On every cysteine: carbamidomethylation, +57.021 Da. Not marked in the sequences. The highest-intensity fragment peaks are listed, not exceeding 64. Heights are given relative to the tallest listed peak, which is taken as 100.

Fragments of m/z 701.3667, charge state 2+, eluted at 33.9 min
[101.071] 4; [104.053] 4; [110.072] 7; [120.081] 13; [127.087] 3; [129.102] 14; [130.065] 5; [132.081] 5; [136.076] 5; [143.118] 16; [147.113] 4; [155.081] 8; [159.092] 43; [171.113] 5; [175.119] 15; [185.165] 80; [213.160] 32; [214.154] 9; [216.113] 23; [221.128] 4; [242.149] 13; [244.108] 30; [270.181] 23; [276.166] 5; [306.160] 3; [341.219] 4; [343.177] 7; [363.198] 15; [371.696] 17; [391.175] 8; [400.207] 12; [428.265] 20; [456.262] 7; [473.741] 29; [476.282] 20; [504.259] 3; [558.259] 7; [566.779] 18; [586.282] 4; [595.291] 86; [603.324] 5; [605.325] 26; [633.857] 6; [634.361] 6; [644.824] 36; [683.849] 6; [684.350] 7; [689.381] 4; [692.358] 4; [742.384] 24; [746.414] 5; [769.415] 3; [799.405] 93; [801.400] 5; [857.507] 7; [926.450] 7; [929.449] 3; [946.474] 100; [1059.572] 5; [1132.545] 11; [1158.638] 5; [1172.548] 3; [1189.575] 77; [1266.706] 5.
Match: LVGWFGHELSTR
Match probability: 0.99
Protein: Kynureninase (KYNU, Q16719)
Position in protein: 302-313
Protein's organism: Homo sapiens
Observed mass: 1400.719 Da
What each peak is:
[101.071] 4 "unassigned"; [104.053] 4 "unassigned"; [110.072] 7 "imm. H"; [120.081] 13 "imm. F"; [127.087] 3 "unassigned"; [129.102] 14 "unassigned"; [130.065] 5 "unassigned"; [132.081] 5 "unassigned"; [136.076] 5 "unassigned"; [143.118] 16 "unassigned"; [147.113] 4 "unassigned"; [155.081] 8 "unassigned"; [159.092] 43 "imm. W"; [171.113] 5 "unassigned"; [175.119] 15 "y1"; [185.165] 80 "a2"; [213.160] 32 "b2"; [214.154] 9 "unassigned"; [216.113] 23 "internal-GW-28"; [221.128] 4 "unassigned"; [242.149] 13 "unassigned"; [244.108] 30 "internal-GW"; [270.181] 23 "b3"; [276.166] 5 "y2"; [306.160] 3 "unassigned"; [341.219] 4 "unassigned"; [343.177] 7 "internal-VGW"; [363.198] 15 "y3"; [371.696] 17 "y6^2"; [391.175] 8 "internal-GWF"; [400.207] 12 "y7^2"; [428.265] 20 "a4"; [456.262] 7 "b4"; [473.741] 29 "y8^2"; [476.282] 20 "y4"; [504.259] 3 "unassigned"; [558.259] 7 "unassigned"; [566.779] 18 "y9^2"; [586.282] 4 "y10-18^2"; [595.291] 86 "y10^2"; [603.324] 5 "b5"; [605.325] 26 "y5"; [633.857] 6 "unassigned"; [634.361] 6 "unassigned"; [644.824] 36 "y11^2"; [683.849] 6 "unassigned"; [684.350] 7 "unassigned"; [689.381] 4 "unassigned"; [692.358] 4 "parent-18^2"; [742.384] 24 "y6"; [746.414] 5 "unassigned"; [769.415] 3 "unassigned"; [799.405] 93 "y7"; [801.400] 5 "unassigned"; [857.507] 7 "unassigned"; [926.450] 7 "b8"; [929.449] 3 "y8-17"; [946.474] 100 "y8"; [1059.572] 5 "unassigned"; [1132.545] 11 "y9"; [1158.638] 5 "unassigned"; [1172.548] 3 "y10-17"; [1189.575] 77 "y10"; [1266.706] 5 "unassigned".

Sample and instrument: Origin (species): Homo sapiens. The sample: run type: fraction series; strain: MHCC97H; material: cells; health: hepatocellular carcinoma; method: Q Exactive, data-dependent LC-MS/MS; fraction: fraction 18. Note that fragmentation was by HCD.